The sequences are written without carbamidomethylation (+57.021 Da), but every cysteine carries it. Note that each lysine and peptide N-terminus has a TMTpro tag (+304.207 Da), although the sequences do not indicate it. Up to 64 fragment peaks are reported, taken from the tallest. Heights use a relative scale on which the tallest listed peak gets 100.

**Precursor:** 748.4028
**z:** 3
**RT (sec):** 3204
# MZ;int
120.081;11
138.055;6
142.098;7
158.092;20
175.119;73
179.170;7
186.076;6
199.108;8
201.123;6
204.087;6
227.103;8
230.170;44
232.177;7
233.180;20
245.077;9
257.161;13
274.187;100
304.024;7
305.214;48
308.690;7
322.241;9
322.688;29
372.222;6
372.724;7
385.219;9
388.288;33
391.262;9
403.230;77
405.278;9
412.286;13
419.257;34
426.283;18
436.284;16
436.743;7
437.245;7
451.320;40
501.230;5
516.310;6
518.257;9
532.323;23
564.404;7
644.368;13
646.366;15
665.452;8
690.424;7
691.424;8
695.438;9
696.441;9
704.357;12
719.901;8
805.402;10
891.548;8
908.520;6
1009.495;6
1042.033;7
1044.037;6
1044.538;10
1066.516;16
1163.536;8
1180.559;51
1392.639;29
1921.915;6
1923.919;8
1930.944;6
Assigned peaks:
F immonium 120.081
y1-NH3 158.092
y1 175.119
int DE 245.077
y2-NH3 257.161
y2 274.187
intact tag 305.214
y3-H2O 385.219
a1 391.262
y3 403.230
b1 419.257
b2^2 426.283
y4-NH3 501.230
y4 518.257
b4^2 532.323
b7^2 646.366
y6 704.357
b8^2 719.901
y7 805.402
y9 1009.495
y10 1066.516
y11-NH3 1163.536
y11 1180.559
y13 1392.639
Candidate sequences: {"NKPDNGGFTSVDEVR": "confident, 99%"}
Modified residues: only the fixed ones
Molecular formula: C84[13C]14H157N23[15N]4O32
Calculated mass: 2242.1839 Da
Intensity explained: 58%
Precursor neutral mass: 2242.187 Da
Stretches of unproven order: P3-D4, S10-V11

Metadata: The sample under study is from Rattus norvegicus. Recorded for this sample: strain: Wistar (RjHan:WI), male; material: liver; fraction: 2. Protein digestion was performed with trypsin. These are HCD spectra acquired on Q Exactive HF.